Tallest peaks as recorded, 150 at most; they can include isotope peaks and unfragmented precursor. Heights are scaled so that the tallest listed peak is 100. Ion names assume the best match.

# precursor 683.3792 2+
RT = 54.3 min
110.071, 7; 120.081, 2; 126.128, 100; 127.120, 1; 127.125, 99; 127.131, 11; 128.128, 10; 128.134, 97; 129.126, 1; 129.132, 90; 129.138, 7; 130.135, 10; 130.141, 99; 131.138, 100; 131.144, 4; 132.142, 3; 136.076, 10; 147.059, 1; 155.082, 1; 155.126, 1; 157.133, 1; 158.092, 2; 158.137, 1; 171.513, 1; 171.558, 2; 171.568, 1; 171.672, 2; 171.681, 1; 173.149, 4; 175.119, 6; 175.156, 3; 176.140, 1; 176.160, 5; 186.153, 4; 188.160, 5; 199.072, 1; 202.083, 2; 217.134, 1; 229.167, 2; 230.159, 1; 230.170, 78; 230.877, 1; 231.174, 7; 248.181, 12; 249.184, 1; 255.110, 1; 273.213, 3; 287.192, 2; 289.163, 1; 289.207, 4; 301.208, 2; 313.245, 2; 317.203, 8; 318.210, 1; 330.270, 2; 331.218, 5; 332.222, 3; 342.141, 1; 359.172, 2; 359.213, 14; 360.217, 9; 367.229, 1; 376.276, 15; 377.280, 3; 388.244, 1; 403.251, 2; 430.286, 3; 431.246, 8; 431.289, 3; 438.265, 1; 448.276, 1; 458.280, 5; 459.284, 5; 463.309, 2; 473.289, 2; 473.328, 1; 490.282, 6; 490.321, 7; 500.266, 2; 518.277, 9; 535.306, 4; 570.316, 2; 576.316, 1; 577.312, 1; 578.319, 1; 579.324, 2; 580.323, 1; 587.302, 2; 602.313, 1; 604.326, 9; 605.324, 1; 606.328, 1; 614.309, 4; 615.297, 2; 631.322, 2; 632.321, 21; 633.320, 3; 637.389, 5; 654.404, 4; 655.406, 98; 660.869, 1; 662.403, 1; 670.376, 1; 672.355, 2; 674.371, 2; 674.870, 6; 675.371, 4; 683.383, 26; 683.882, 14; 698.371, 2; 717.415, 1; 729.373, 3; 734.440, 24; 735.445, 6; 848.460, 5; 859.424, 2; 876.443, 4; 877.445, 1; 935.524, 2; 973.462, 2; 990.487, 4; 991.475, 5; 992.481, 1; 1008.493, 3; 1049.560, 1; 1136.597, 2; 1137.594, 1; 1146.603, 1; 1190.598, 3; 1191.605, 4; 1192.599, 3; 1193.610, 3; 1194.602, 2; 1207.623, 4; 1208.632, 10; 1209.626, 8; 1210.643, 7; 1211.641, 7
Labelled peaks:
120.081: Imm-F
126.128: reporter
127.120: reporter
127.125: reporter
127.131: reporter
128.128: reporter
128.134: reporter
129.126: reporter
129.132: reporter
129.138: reporter
130.135: reporter
130.141: reporter
131.138: reporter
131.144: reporter
132.142: reporter M+1
230.170: intact tag
231.174: intact tag M+1
289.207: a(1)
317.203: b(1)
359.172: internal NPF
359.213: y(4)-17^2
376.276: y(1)
377.280: y(1) M+1
403.251: a(2)
431.246: b(2)
473.289: y(2)-17
490.282: a(3)
490.321: y(2)
500.266: b(3)-18
518.277: b(3)
604.326: a(4)
605.324: a(4) M+1
614.309: b(4)-18
615.297: b(4)-17
632.321: b(4)
633.320: b(4) M+1
637.389: y(3)
674.371: parent-18^2
674.870: parent-17^2
675.371: parent-17^2 M+1
683.383: parent^2
683.882: parent^2 M+1
717.415: y(4)-17
729.373: b(5)
734.440: y(4)
735.445: y(4) M+1
859.424: b(6)-17
876.443: b(6)
877.445: b(6) M+1
935.524: y(6)
973.462: b(7)-17
990.487: b(7)
1049.560: y(7)
Ranking: {"(tmt)-SNSNPFNK(tmt)": 0.99}
Mods: a TMT 6/10/11-plex tag on the N-terminus and a TMT 6/10/11-plex tag on K8; Elemental formula: C54[13C]8H98N14[15N]2O18; Intensity explained: 74%; Backbone bonds with an ion: 7 of 7; Protein match: Chromodomain-helicase-DNA-binding protein 2 (CHD2, O14647); Protein's organism: Homo sapiens; Neutral mass: 1364.744 Da; Stretches of unproven order: none

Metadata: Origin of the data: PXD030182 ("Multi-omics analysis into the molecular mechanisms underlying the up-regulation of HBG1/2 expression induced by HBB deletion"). Source species: Homo sapiens. The enzyme used for digestion was trypsin. Note that the data were acquired on LTQ Orbitrap with HCD fragmentation.